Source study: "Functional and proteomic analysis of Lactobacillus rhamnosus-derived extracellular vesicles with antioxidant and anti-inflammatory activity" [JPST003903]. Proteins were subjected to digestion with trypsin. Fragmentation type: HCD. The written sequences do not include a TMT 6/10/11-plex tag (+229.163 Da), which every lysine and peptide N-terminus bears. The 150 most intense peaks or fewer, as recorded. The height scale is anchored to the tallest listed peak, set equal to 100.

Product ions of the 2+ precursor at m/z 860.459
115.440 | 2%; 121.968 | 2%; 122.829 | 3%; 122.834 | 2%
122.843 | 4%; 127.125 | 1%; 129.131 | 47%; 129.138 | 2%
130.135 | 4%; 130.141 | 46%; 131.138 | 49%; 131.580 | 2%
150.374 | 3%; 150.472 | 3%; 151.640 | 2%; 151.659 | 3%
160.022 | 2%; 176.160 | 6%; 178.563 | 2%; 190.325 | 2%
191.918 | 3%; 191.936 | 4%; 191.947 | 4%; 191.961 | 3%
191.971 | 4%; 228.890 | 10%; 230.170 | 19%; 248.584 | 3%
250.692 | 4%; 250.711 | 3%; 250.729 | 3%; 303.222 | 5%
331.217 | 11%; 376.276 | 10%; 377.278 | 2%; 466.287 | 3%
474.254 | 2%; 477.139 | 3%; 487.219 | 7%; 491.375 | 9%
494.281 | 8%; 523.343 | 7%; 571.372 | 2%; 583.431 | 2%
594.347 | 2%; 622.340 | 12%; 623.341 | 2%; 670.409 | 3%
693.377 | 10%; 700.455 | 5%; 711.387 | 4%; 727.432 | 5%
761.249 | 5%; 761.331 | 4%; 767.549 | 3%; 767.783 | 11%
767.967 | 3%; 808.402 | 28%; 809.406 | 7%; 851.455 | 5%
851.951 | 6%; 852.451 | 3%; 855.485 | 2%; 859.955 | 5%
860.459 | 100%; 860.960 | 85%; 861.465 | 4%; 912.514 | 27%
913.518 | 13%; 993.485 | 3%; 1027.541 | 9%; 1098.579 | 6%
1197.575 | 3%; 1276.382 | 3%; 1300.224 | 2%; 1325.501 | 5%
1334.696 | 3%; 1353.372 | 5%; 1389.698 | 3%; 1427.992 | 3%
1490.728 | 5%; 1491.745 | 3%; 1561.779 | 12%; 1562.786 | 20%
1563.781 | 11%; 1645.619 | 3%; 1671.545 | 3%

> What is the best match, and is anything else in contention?
TYQAN[Deamidated]GQGFFK
P(correct): 99%

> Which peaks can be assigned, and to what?
860.46 [precursor^2+], 860.96 [precursor^2+ M+1], 131.14 [reporter ion], 129.13 [reporter ion], 130.14 [reporter ion], 808.40 [b5], 912.51 [y6], 230.17 [intact tag], 913.52 [y6 M+1], 622.34 [b3], 331.22 [b1], 376.28 [y1], 693.38 [b4], 1027.54 [y7], 494.28 [b2], 809.41 [b5 M+1], 523.34 [y2], 851.95 [precursor-NH3^2+], 1098.58 [y8], 303.22 [a1], 727.43 [y4], 851.46 [precursor-H2O^2+], 861.47 [precursor^2+ M+2], 130.14 [reporter ion], 852.45 [precursor-NH3^2+ M+1], 670.41 [y3], 1197.58 [b9], 993.49 [b7], 466.29 [a2], 1389.70 [y10], 594.35 [a3], 855.49 [y5], 377.28 [y1 M+1], 623.34 [b3 M+1], 129.14 [reporter ion], 127.13 [reporter ion]

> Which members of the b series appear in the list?
b1, b2, b3, b4, b5, b7 and b9.

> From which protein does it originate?
Lipoprotein (LRLFYP97_01333, A0A6N2Y5Z3), residues 126 to 136 (other genes whose proteins hold it: 2).

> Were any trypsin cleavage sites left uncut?
None.

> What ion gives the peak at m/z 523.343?
Peak at m/z 523.343, assigned y2: the last 2 residues (FK), charge 1+.